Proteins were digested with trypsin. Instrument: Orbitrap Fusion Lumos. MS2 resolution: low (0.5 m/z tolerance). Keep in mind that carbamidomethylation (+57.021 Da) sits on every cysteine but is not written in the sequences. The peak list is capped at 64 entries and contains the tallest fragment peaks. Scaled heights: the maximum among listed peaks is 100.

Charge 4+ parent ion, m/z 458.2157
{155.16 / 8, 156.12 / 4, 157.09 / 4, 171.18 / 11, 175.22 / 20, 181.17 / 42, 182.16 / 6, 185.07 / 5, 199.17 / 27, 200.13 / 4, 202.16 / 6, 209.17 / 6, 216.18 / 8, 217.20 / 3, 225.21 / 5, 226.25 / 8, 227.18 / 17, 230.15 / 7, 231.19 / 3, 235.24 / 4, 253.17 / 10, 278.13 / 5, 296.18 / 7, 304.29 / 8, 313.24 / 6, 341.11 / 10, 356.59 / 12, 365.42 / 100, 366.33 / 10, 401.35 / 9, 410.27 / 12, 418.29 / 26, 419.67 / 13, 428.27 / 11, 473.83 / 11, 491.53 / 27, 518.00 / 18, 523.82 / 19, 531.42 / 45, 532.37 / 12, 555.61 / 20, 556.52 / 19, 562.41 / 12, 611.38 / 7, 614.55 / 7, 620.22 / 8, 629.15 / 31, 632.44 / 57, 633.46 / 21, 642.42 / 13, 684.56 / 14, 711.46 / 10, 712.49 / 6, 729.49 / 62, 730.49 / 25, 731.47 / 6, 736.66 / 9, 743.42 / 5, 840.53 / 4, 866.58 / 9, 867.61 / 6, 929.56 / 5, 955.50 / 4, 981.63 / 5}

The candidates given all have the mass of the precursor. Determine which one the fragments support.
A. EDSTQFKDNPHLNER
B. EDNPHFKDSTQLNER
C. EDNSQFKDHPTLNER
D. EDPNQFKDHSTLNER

EDNSQFKDHPTLNER, listed as C. Ion matches (b and y): 5 for A, 7 for B, 15 for C and 9 for D.

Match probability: 99%
Peak annotations:
175.22  y1
304.29  y2
418.29  y3
531.42  y4
632.44  y5
729.49  y6
365.42  y6 2+
866.58  y7
981.63  y8
555.61  y9 2+
629.15  y10 2+
419.67  y10 3+
736.66  y12 2+
401.35  y3-NH3
711.46  y6-H2O
227.18  b2-H2O
341.11  b3-H2O
428.27  b4-H2O
473.83  b8-H2O 2+
491.53  y8 2+ or y12 3+
532.37  y4 isotope
633.46  y5 isotope
730.49  y6 isotope
867.61  y7 isotope